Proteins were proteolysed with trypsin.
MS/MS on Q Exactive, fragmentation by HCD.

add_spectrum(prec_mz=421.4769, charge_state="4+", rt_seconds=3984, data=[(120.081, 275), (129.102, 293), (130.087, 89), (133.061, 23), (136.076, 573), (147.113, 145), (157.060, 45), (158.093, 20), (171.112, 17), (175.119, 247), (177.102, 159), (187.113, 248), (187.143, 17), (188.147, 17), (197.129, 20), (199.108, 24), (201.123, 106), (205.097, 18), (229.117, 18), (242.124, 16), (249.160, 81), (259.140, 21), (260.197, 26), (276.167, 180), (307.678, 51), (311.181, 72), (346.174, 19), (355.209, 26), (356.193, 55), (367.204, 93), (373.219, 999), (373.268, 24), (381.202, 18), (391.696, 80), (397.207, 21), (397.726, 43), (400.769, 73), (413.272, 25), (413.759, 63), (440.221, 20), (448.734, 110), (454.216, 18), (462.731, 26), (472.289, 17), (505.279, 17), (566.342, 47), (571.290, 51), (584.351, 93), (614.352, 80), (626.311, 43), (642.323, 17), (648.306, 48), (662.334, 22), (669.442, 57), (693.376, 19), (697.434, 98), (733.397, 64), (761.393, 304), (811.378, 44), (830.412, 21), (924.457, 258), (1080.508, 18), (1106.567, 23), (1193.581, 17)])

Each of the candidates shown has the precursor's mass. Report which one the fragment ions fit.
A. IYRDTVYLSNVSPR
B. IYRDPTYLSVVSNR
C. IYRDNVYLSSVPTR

Choose C, IYRDNVYLSSVPTR. Ion types: b and y; matched: 1 for A, 1 for B and 9 for C.

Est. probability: 99%
Peak identities: 175.119: y1, 276.167: y2, 373.219: y3, 187.113: y3^2+, 472.289: y4, 761.393: b6, 381.202: b6^2+, 924.457: b7, 462.731: b7^2+, 158.093: y1-17, 355.209: y3-18, 356.193: y3-17, 454.216: b7-17^2+, 1106.567: b9-18, 249.160: a2, 733.397: a6, 171.112: internal PT-28, 197.129: internal VP, 199.108: internal PT, 201.123: internal LS, 136.076: imm Y